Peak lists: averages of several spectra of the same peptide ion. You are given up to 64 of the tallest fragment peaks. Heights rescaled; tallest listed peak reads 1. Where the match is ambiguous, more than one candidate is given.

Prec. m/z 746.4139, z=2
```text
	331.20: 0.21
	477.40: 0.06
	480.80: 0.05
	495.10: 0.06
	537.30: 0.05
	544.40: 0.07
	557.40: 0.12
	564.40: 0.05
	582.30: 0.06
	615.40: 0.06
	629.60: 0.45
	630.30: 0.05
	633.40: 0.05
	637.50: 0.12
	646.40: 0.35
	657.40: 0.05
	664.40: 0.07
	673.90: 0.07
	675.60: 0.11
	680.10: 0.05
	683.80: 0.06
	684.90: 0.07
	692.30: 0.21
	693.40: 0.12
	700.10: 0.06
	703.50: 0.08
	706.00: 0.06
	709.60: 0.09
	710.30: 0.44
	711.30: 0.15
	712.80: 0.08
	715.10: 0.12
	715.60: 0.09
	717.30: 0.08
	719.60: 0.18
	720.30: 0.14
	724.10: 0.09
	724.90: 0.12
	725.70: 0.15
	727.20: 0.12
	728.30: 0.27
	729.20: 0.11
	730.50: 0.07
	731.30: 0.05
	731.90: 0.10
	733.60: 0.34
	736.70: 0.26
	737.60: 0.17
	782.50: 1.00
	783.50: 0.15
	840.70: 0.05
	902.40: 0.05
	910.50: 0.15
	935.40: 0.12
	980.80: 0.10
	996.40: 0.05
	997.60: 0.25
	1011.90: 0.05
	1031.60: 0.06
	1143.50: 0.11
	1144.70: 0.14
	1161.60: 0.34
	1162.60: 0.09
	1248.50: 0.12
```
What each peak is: 331.20 y_3 | 557.40 y_5 | 782.50 y_8 | 910.50 y_9 | 997.60 y_10 | 1144.70 y_11 | 646.40 y_12(2+) | 495.10 b_4 | 582.30 b_5 | 710.30 b_6 | 935.40 b_9 | 1161.60 b_11 | 1248.50 b_12 | 637.50 y_12-H2O(2+) | 692.30 b_6-H2O | 1031.60 b_10-NH3 | 711.30 b_6+i | 783.50 y_8+i | 1162.60 b_11+i
Likeliest peptide: SIFFSQPGALISPK (firm)
Mods: none; Chemical formula: C71H110N16O19; Bonds covered: 8 of 13; Organism: Schizosaccharomyces pombe; Order taken from the database: S1-I2, P7-A9, P13-K14

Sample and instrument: Sample species: Schizosaccharomyces pombe. Precursor fragmentation: CID. The fragment scans are low resolution (about ±0.5 m/z).